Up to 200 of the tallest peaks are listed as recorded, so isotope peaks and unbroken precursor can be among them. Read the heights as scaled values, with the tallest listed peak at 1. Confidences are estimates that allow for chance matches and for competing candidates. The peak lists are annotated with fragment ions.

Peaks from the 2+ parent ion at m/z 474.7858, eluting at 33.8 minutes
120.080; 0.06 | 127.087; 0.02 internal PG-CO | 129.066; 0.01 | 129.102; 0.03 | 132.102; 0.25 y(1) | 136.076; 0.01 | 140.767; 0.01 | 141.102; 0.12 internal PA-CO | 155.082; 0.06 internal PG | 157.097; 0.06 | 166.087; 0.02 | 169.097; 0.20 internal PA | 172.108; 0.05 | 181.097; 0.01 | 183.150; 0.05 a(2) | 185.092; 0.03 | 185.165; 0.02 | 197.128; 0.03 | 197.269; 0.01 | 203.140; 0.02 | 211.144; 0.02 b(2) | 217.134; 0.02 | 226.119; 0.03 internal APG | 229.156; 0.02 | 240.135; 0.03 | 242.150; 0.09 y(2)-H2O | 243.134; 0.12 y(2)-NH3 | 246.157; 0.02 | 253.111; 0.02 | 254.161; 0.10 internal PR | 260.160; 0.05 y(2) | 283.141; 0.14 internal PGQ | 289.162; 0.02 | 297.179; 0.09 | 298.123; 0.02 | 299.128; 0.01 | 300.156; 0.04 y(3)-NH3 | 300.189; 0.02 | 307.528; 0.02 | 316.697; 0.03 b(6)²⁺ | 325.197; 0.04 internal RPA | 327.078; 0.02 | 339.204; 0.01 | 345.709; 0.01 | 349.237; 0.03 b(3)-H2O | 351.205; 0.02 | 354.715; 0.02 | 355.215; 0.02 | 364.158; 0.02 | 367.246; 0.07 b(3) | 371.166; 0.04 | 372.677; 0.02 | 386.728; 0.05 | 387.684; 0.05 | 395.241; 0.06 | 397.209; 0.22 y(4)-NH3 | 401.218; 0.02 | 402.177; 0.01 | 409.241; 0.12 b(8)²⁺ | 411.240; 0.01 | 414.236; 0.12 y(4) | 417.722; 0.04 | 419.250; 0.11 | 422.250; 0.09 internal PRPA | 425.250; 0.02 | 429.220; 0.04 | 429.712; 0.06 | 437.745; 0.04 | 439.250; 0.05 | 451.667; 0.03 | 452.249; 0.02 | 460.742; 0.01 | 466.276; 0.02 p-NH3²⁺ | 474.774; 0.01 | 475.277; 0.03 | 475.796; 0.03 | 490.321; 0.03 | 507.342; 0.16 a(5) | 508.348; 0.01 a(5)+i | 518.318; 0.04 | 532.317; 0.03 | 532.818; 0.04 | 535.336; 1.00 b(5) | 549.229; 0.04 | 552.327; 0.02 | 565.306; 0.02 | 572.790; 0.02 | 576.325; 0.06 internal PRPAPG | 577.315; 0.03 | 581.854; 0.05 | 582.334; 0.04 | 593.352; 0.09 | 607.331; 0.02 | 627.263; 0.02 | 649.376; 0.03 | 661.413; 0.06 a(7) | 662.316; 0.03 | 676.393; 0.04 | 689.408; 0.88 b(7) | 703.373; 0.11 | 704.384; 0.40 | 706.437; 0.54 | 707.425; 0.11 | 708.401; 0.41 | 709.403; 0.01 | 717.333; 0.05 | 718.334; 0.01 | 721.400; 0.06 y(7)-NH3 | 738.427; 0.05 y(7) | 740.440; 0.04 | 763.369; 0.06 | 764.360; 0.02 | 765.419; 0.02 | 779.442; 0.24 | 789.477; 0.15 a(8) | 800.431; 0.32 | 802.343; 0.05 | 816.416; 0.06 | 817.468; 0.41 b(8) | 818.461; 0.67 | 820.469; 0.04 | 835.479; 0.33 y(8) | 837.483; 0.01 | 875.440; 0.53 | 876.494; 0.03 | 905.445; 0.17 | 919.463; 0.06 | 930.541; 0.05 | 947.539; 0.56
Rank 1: LPRPAPGQL
Match confidence: confident
Mods: none
Elemental formula: C43H73N13O11
Share of listed intensity explained: 44%
Bond coverage: 7 of 8
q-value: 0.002
Protein match: Kinesin-like protein KIF7 (KIF7, Q2M1P5)
Position in protein: 235-243
Taxon: Homo sapiens
Measured neutral mass: 947.557 Da
Residues whose order the peaks leave open: P4-A5

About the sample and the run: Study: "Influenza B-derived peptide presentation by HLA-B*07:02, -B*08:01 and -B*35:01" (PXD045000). Origin (species): Homo sapiens. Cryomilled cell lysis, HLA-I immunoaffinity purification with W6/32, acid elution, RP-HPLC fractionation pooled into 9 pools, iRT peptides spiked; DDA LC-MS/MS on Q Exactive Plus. Sample details: strain: C1R.B*07:02; material: B-lymphoblastoid cells; genotype: transfected with HLA-B*07:02; treatment: uninfected; extract: HLA class I peptides immunopurified with W6/32 antibody; fraction: pool 4. No protease was used to prepare these peptides.